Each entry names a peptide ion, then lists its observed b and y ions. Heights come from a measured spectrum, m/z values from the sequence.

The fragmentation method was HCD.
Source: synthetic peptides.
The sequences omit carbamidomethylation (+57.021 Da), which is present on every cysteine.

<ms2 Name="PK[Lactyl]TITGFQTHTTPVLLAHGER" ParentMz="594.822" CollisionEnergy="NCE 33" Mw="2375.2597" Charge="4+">
<mzs>175.119 249.625 285.143 298.176 304.162 331.194 341.685 361.183 398.227 399.224 409.226 444.246 496.288 498.242 512.308 523.779 546.812 569.279 592.309 597.336 613.356 622.327 642.833 665.865 670.377 682.363 693.357 716.389 741.883 760.410 780.418 791.417 795.447 817.445 847.959 882.463 894.516 904.501 932.987 989.529 991.568 1046.552 1092.616 1183.611 1193.664 1284.658 1330.723 1385.706 1431.770</mzs>
<intensities>0.208 0.515 0.263 0.576 0.042 0.016 0.166 0.557 0.083 0.213 0.037 0.052 0.193 0.843 0.109 0.023 0.047 1.000 0.087 0.049 0.068 0.066 0.095 0.106 0.133 0.611 0.481 0.043 0.043 0.035 0.028 0.519 0.301 0.052 0.224 0.120 0.046 0.047 0.263 0.050 0.449 0.031 0.136 0.065 0.162 0.106 0.042 0.032 0.031</intensities>
<ann>"y1" "y4++" "y5++" "b2" "y2" "y9+++" "y6++" "y3" "y7++" "b3" "b7++" "y12+++" "y9++" "y4" "b4" "b9++" "y10++" "y5" "b10++" "y11++" "b5" "y17+++" "b11++" "y12++" "b6" "y6" "b12++" "y13++" "b13++" "y20+++" "y14++" "b14++" "y7" "b7" "b15++" "y16++" "y8" "b16++" "y17++" "y18++" "y9" "b9" "y10" "b10" "y11" "b11" "y12" "b12" "y13"</ann>
</ms2>

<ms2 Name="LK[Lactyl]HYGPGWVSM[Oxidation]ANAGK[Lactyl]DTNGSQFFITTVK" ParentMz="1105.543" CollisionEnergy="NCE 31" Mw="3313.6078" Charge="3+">
<mzs>147.113 246.181 314.207 347.229 413.216 428.252 448.277 451.266 555.790 561.361 614.330 621.330 671.351 708.342 708.429 729.367 765.364 768.404 800.882 825.425 829.393 855.497 857.936 893.455 929.451 985.995 1011.505 1037.489 1070.588 1094.510 1103.028 1110.573 1123.021 1127.609 1152.562 1241.652 1342.700 1344.641 1377.635 1415.678 1457.727 1501.211 1529.721 1600.758 1601.269 1657.779 1657.843 1714.865 1785.902 1857.895 1899.945 1970.982</mzs>
<intensities>0.262 0.218 0.169 0.518 0.024 0.021 1.000 0.437 0.062 0.294 0.217 0.047 0.258 0.089 0.370 0.025 0.159 0.035 0.094 0.071 0.128 0.282 0.030 0.010 0.159 0.109 0.358 0.056 0.106 0.113 0.065 0.557 0.051 0.579 0.052 0.376 0.339 0.072 0.051 0.107 0.512 0.032 0.039 0.101 0.013 0.022 0.092 0.158 0.043 0.011 0.007 0.014</intensities>
<ann>"y1" "y2" "b2" "y3" "b7++" "y7++" "y4" "b3" "b9++" "y5" "b4" "y11++" "b5" "b12++" "y6" "y13++" "b13++" "b6" "b14++" "b7" "b15++" "y7" "y15++" "y16++" "b16++" "y18++" "b8" "b18++" "y9" "b19++" "y20++" "b9" "b20++" "y10" "y21++" "y11" "y12" "b11" "b24++" "b12" "y13" "y27++" "b13" "b14" "y28++" "b15" "y14" "y15" "y16" "b16" "y17" "y18"</ann>
</ms2>

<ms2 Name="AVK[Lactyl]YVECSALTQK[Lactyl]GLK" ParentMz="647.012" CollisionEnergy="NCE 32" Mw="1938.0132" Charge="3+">
<mzs>147.113 171.113 259.171 260.197 317.184 317.218 371.229 373.724 381.705 430.266 517.334 534.292 633.361 645.393 746.441 762.403 784.903 859.525 922.434 930.562 1017.594</mzs>
<intensities>0.222 0.126 0.003 0.062 0.028 0.306 0.583 0.065 0.219 0.055 0.244 0.303 0.351 0.240 1.000 0.243 0.006 0.584 0.013 0.237 0.208</intensities>
<ann>"y1" "b2" "y4++" "y2" "b5++" "y3" "b3" "y6++" "b6++" "y7++" "y4" "b4" "b5" "y5" "y6" "b6" "y13++" "y7" "b7" "y8" "y9"</ann>
</ms2>

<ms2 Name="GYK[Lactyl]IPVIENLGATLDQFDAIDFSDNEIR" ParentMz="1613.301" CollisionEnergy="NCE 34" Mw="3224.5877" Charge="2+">
<mzs>175.119 221.092 288.203 417.246 421.208 531.289 534.292 646.315 730.413 733.348 843.497 880.416 995.443 1108.527 1179.564 1294.591 1441.659 1569.718 1684.745 1898.877</mzs>
<intensities>0.076 0.072 0.081 0.031 1.000 0.228 0.065 0.057 0.056 0.139 0.030 0.312 0.211 0.050 0.221 0.045 0.070 0.078 0.044 0.037</intensities>
<ann>"y1" "b2" "y2" "y3" "b3" "y4" "b4" "y5" "b6" "y6" "b7" "y7" "y8" "y9" "y10" "y11" "y12" "y13" "y14" "y16"</ann>
</ms2>

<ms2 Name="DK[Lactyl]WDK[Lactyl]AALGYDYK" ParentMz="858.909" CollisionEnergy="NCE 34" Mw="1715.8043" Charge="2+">
<mzs>147.113 310.176 316.150 425.203 502.230 550.785 588.266 617.257 645.288 758.372 817.373 829.409 888.410 900.446 959.447 1100.562 1215.589 1401.668</mzs>
<intensities>0.238 0.546 1.000 0.311 0.413 0.013 0.162 0.084 0.662 0.398 0.060 0.467 0.055 0.510 0.049 0.318 0.425 0.314</intensities>
<ann>"y1" "y2" "b2" "y3" "b3" "y9++" "y4" "b4" "y5" "y6" "b5" "y7" "b6" "y8" "b7" "y9" "y10" "y11"</ann>
</ms2>